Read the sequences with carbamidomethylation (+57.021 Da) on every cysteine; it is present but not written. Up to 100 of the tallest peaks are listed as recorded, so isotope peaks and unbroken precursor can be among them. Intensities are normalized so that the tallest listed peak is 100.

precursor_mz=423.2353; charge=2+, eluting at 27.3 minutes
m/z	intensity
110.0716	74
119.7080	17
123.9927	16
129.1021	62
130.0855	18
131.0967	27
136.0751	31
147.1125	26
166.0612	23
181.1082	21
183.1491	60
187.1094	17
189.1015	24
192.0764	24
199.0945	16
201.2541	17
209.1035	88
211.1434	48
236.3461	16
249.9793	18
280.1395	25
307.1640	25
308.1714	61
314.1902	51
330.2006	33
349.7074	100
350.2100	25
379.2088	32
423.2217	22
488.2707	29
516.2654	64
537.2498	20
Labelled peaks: 330.2006 y3 +PIT, 209.1035 b2 +AH, 280.1395 b3 +A, 379.2088 b4 +V, 516.2654 b5 +H, 307.1640 b6²⁺ +P, 181.1082 a2, 488.2707 a5, 308.1714 int. HAV, 110.0716 imm. H
First choice: AHAVHPIT, probability 95%
Theoretical neutral mass: 844.4555 Da | Precursor error: +0.6 ppm | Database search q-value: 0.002 | Precursor neutral mass: 844.456 Da | Cleavage: one end was not made by the enzyme

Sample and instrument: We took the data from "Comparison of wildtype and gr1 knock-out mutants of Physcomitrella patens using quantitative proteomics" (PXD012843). Species sampled: Physcomitrium patens. The study asks how loss of the plastid/mitochondrial glutathione reductase GR1 affects the moss proteome and redox balance. Wild-type background (redox sensor line) and gr1 knockout protonema were metabolically labelled with 15N and mixed, under low light or after 1 h of high light, with one label swap per light condition. The sample: material: protonema; treatment: low light; mixed genotypes: wild type background (plastid roGFP2 sensor line) and gr1 knockout. Peptides were generated by digestion with trypsin. Acquisition: HCD on Q Exactive.